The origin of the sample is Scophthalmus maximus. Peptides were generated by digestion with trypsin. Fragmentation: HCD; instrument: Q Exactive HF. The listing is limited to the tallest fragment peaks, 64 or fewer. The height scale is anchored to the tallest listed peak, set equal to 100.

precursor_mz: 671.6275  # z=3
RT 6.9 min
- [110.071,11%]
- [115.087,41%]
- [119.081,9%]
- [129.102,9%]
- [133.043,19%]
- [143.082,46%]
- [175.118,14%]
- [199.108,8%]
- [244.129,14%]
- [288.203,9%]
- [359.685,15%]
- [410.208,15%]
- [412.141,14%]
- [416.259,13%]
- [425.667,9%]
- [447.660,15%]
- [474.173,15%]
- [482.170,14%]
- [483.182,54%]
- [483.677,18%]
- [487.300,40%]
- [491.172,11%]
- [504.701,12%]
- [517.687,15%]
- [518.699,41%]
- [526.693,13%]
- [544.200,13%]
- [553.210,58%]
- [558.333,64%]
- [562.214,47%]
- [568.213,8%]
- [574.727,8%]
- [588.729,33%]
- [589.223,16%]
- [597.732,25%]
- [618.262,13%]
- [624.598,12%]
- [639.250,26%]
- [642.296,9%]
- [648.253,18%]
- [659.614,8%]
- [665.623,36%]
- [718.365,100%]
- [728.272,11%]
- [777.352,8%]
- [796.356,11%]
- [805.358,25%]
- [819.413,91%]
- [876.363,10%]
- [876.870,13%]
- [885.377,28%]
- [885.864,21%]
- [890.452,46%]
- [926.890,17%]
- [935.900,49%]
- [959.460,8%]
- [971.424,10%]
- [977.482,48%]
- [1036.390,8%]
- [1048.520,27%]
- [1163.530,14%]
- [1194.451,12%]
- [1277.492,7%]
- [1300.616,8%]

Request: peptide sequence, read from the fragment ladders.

Precursor m/z 671.6275 at 3+ works out to 2011.861 Da neutral mass.

y-ion ladder, read starting at the C-terminus, from H2O plus a proton (19.018):
y1 175.118: +156.100 = R
y2 288.203: +113.085 = L/I
y3 416.259: +128.056 = Q
y4 487.300: +71.041 = A
y5 558.333: +71.033 = A
y6 718.365: +160.032 = C(+57.02)
y7 819.413: +101.048 = T
y8 890.452: +71.039 = A
y9 977.482: +87.030 = S
y10 1048.520: +71.038 = A
y12 1300.616: +252.096 = a gap that fits D + H (order open)
Last y ion to MH+: 712.25 = a gap, not read here

Reading from the N-terminal end, the b series starts at a proton (1.007):
b2 143.082: +142.075 = a mass that would fit A + A
b3 244.129: +101.047 = T
b ion 1036.390: +792.261 = a gap, not read here
b ion 1194.451: +158.061 = a gap that fits A + S, or G + T (order open)

b 244.129 plus y 1300.616 differs from the neutral mass plus two protons by 469.13 = a gap, not read here

Result: [gap 142.075]T[gap 469.13][gap 252.096]ASATC(cam)AAQLR, incomplete where a mass is shown. Each L may be isoleucine.

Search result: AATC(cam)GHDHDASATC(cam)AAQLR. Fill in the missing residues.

The gap of 142.075 is AA, calculated 142.074.
The gap of 469.13 is C(cam)GHD, calculated 469.138.
The gap of 252.096 is HD, calculated 252.086.
Calculated mass 2011.859 Da; observed 2011.861 Da.

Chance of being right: 0.99
Explained peaks:
  110.07 H immonium
  115.09 a2
  133.04 C(cam) immonium
  143.08 b2
  175.12 y1
  244.13 b3
  288.20 y2
  359.69 y6(2+)
  410.21 y7(2+)
  416.26 y3
  425.67 b8(2+)
  474.17 b9-H2O(2+)
  483.18 b9(2+)
  487.30 y4
  518.70 b10(2+)
  553.21 b11-H2O(2+)
  558.33 y5
  562.21 b11(2+)
  588.73 b12-H2O(2+)
  597.73 b12(2+)
  639.25 b13-H2O(2+)
  642.30 y12-NH3(2+)
  648.25 b13(2+)
  665.62 p-H2O(3+)
  718.37 y6
  728.27 b14(2+)
  796.36 y15-H2O(2+)
  805.36 y15(2+)
  819.41 y7
  876.36 y16-H2O(2+)
  876.87 y16-NH3(2+)
  885.38 y16(2+)
  890.45 y8
  926.89 y17-H2O(2+)
  935.90 y17(2+)
  971.42 y18(2+)
  977.48 y9
  1036.39 b10
  1048.52 y10
  1194.45 b12
  1277.49 b13-H2O
  1300.62 y12